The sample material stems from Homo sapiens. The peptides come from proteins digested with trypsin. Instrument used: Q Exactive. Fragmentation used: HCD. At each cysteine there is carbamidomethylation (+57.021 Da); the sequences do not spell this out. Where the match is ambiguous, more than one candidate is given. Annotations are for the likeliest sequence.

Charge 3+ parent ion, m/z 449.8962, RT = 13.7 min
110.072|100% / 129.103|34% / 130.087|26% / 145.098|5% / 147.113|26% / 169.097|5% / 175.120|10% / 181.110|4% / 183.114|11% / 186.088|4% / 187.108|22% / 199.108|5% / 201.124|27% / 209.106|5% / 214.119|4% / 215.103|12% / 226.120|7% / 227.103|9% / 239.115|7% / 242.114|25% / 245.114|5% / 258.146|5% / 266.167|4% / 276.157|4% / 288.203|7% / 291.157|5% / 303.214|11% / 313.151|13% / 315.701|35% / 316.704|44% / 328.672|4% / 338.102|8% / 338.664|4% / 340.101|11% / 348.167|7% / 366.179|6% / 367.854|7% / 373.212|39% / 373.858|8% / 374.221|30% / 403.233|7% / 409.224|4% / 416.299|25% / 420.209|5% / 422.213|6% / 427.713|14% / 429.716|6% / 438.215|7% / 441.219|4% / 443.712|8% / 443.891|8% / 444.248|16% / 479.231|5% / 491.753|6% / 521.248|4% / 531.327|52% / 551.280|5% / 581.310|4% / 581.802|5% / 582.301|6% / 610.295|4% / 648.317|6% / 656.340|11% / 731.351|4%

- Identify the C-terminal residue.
  Lysine (K)

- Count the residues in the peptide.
  It has 12 residues.

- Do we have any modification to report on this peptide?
  No reportable modification.

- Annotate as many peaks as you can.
  147.113 y1 +K | 276.157 y2 +E | 373.212 y3 +P | 187.108 y3^2 | 444.248 y4 +A | 581.310 y5 +H | 291.157 y5^2 | 491.753 y9^2 | 373.858 y10^3 +H | 366.179 b3 +EVH | 129.103 y1-18 | 130.087 y1-17 | 258.146 y2-18 | 551.280 y10-18^2 | 348.167 b3-18 | 648.317 b6-18 | 443.712 b8-18^2 | 479.231 b9-18^2 | 201.124 a2 | 443.891 parent-18^3 | 409.224 internal VHTA | 438.215 internal HTAQ | 110.072 H immonium

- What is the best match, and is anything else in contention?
  EVHTAQTHAPEK (0.99)